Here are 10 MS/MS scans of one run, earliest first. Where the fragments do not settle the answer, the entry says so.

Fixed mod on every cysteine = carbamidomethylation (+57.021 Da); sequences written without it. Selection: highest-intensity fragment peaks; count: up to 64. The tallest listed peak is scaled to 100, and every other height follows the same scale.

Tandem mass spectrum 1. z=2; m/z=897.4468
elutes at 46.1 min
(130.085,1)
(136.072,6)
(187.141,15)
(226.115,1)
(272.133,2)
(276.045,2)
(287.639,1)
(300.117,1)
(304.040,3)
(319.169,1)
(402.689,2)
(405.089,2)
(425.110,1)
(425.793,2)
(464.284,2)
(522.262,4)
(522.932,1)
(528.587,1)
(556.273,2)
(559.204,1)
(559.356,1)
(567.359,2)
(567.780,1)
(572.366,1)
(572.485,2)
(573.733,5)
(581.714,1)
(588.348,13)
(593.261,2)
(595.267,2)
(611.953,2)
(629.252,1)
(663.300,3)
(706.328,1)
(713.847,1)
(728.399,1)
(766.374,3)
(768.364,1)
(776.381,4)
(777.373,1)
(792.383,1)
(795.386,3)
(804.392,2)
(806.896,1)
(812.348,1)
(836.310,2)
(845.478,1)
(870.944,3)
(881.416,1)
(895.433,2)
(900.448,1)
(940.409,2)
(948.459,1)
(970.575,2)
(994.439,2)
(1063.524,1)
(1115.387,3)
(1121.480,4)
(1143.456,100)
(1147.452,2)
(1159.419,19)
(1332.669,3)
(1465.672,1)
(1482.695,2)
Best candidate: TLPGPQHGMVIGNTDEK (90%)
Fragment matches:
m/z 130.09: y1-NH3
m/z 187.14: a2
m/z 663.30: y6
m/z 776.38: y7
m/z 1063.52: y10
m/z 1465.67: y14-NH3
m/z 1482.70: y14

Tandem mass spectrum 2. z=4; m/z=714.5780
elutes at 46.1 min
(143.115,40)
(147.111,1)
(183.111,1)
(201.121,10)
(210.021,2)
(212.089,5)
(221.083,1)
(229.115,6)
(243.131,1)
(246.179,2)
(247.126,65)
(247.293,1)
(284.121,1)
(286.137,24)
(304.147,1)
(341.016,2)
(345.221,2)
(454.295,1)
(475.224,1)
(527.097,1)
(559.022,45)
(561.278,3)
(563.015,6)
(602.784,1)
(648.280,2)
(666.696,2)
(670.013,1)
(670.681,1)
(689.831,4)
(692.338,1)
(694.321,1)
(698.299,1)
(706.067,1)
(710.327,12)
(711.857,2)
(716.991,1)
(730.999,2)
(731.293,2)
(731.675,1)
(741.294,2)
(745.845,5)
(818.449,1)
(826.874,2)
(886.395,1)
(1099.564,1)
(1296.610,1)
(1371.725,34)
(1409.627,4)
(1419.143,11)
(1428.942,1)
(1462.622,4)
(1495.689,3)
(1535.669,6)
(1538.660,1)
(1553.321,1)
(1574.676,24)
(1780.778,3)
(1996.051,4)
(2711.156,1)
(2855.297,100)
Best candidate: EATHIHSEGIELEEYNHGCTSVTNK (60%); alternatively none of these (40%)
Fragment matches:
m/z 147.11: y1
m/z 284.12: b3-H2O
m/z 602.78: b11++
m/z 710.33: p-NH3++++
m/z 1409.63: y12
m/z 1538.66: y13
m/z 1780.78: y15
m/z 2855.30: p

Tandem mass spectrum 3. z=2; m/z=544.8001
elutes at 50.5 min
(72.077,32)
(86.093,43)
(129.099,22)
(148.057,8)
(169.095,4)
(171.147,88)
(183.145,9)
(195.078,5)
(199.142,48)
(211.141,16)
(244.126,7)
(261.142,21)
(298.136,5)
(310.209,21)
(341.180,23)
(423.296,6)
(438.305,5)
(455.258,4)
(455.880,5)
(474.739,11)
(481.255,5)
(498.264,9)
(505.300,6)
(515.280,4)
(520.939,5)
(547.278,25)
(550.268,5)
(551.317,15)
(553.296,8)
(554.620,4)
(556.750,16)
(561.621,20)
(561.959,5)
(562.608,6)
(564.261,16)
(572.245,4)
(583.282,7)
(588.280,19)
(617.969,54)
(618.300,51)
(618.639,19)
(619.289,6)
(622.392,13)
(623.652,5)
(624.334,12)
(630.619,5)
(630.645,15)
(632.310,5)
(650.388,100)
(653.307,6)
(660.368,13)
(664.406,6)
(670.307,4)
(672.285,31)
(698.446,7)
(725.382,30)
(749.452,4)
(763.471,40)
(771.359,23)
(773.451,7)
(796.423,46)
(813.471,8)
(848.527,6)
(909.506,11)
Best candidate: VSEILGISDR (90%)
Fragment matches:
m/z 169.10: b2-H2O
m/z 298.14: b3-H2O
m/z 547.28: y5
m/z 660.37: y6
m/z 773.45: y7

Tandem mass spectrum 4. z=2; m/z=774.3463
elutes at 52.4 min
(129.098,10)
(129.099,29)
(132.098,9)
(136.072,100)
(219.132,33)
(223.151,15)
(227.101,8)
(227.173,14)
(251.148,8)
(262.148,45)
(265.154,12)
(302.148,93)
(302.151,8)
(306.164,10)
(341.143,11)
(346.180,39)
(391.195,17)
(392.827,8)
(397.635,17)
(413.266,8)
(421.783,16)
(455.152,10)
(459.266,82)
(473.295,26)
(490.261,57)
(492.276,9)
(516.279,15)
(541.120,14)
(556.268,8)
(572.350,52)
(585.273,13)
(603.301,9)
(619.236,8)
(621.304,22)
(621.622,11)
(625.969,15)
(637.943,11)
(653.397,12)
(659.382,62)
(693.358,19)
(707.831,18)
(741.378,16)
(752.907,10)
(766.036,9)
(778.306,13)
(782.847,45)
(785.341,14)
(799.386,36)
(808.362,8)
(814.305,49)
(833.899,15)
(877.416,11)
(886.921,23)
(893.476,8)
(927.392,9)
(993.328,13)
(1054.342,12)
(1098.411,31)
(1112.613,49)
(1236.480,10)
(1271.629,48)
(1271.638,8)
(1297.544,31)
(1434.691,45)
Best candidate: HLDMDSDIMIDSR (90%)
Fragment matches:
m/z 251.15: b2
m/z 262.15: y2
m/z 341.14: b6-H2O++
m/z 490.26: y4
m/z 603.30: y5-H2O
m/z 621.30: y5
m/z 814.31: b7
m/z 927.39: b8
m/z 1297.54: y11

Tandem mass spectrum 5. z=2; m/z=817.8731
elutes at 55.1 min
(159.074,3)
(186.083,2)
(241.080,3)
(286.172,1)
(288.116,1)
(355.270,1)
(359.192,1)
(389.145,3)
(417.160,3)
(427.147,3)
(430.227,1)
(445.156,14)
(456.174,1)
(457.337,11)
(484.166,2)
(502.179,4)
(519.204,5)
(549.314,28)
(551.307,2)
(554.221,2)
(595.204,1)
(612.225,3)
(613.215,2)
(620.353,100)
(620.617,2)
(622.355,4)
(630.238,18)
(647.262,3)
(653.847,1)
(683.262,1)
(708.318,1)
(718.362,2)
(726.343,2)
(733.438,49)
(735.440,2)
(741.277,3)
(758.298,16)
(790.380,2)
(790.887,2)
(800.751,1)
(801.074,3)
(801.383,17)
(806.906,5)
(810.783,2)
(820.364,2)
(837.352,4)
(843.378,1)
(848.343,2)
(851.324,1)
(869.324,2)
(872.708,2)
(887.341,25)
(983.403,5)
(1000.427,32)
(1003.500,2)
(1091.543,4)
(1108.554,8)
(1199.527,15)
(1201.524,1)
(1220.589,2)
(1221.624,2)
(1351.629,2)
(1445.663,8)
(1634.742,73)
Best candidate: GEPMESFNLAEAPDK (90%)
Fragment matches:
m/z 359.19: y3
m/z 430.23: y4
m/z 1091.54: y10
m/z 1220.59: y11
m/z 1351.63: y12
m/z 1634.74: p

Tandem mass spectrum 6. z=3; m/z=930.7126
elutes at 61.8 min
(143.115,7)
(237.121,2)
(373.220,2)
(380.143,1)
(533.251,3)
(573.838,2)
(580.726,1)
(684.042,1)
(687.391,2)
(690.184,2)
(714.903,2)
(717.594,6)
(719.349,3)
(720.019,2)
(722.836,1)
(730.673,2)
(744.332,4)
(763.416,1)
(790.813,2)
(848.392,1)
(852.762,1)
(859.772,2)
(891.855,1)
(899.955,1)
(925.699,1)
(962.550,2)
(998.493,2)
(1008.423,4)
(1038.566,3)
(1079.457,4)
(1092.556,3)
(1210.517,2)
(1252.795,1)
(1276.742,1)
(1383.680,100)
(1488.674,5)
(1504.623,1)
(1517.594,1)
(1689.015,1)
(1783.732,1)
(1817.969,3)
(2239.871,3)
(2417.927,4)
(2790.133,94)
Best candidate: CDPVRENECIFCMACESVCPTR (90%)
Fragment matches:
m/z 373.22: y3
m/z 533.25: y4
m/z 580.73: b9++
m/z 719.35: y6
m/z 790.81: b12++
m/z 848.39: y7
m/z 891.86: b14++
m/z 1008.42: y8
m/z 1079.46: y9
m/z 1210.52: y10
m/z 1517.59: y12
m/z 2239.87: b18-H2O
m/z 2417.93: b19
m/z 2790.13: p

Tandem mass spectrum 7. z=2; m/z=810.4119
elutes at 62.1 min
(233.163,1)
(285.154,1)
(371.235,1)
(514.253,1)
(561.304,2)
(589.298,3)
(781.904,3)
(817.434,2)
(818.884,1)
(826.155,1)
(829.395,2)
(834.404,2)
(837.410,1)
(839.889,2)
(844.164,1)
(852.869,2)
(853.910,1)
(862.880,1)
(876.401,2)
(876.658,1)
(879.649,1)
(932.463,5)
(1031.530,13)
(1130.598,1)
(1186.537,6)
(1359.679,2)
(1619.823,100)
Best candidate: FLDNVVDANNFPVR (90%)
Fragment matches:
m/z 233.16: a2
m/z 561.30: a5
m/z 589.30: b5
m/z 817.43: y7
m/z 932.46: y8
m/z 1031.53: y9
m/z 1130.60: y10
m/z 1359.68: y12
m/z 1619.82: p

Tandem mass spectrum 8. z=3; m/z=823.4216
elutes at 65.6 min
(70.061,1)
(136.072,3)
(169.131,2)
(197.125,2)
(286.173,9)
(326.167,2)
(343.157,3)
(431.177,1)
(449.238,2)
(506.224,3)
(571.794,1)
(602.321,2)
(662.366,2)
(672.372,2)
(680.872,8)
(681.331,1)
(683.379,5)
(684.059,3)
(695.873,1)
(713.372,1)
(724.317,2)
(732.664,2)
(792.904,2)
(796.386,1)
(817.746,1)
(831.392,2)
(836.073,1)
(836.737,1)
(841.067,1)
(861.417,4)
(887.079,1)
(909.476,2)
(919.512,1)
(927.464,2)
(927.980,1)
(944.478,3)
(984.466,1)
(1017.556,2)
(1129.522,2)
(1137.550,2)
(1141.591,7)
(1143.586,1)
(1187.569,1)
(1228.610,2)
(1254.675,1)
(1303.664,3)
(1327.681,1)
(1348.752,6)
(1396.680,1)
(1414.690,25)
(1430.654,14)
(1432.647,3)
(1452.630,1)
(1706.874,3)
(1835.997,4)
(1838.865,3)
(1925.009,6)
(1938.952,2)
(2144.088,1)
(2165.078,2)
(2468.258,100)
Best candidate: LDDSIAQDDLKLPEIAENDVVR (60%); alternatively none of these (40%)
Fragment matches:
m/z 431.18: b4
m/z 683.38: y12-NH3++
m/z 817.75: p-NH3+++
m/z 1141.59: y10
m/z 1254.68: y11
m/z 1327.68: b12
m/z 1925.01: y17
m/z 2468.26: p

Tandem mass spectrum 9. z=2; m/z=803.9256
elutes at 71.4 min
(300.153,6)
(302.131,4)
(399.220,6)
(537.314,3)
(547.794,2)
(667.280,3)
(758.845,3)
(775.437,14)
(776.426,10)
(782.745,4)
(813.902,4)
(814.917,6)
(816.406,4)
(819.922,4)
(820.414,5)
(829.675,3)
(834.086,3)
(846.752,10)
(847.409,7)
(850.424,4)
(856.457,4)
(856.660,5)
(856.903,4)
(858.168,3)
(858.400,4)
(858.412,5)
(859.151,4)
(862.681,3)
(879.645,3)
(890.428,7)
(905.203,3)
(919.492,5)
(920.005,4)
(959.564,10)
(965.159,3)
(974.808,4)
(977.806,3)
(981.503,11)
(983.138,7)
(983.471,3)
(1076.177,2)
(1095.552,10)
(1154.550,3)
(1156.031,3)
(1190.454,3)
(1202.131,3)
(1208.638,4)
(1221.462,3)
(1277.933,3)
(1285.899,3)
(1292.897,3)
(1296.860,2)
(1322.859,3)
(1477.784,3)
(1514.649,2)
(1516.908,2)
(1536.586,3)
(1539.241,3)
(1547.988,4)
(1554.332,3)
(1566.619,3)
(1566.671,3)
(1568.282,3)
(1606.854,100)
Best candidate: ADIVINPLGGEFFSK (90%)
Fragment matches:
m/z 300.15: b3
m/z 399.22: b4
m/z 981.50: y9
m/z 1095.55: y10
m/z 1208.64: y11
m/z 1606.85: p

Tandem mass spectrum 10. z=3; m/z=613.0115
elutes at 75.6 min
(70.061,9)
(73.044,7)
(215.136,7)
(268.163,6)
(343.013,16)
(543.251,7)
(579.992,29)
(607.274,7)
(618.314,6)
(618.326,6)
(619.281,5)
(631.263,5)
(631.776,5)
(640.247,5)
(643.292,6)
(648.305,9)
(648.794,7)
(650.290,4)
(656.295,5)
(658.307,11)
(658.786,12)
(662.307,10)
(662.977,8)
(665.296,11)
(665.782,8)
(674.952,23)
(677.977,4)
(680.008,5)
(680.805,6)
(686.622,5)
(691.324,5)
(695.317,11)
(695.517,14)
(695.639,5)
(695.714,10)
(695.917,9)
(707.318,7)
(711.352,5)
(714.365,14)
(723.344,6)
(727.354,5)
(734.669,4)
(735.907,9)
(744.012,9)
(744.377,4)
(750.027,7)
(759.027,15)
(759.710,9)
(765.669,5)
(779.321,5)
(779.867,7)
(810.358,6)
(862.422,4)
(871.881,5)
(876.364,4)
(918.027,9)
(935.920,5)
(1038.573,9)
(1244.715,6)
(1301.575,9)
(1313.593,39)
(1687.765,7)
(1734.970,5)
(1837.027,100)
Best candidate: VPAVATFIVAESHLLNR (60%); alternatively none of these (40%)
Fragment matches:
m/z 268.16: b3
m/z 579.99: y16+++
m/z 735.91: y13++
m/z 1038.57: y9
m/z 1837.03: p

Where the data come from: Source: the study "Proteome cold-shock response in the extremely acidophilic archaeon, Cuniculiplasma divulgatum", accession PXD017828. organism=Cuniculiplasma divulgatum. The study asks how the acidophilic archaeon Cuniculiplasma divulgatum responds to a short cold shock. Triplicate exponential cultures grown at 37 °C were split; one half was placed at 0 °C for 3 h while the other half stayed at 37 °C, and intracellular proteomes were compared by label-free quantification. Sample conditions: strain: S5 (JCM 30642T); material: cells; medium: modified DSMZ medium 88. Protein cleavage by trypsin.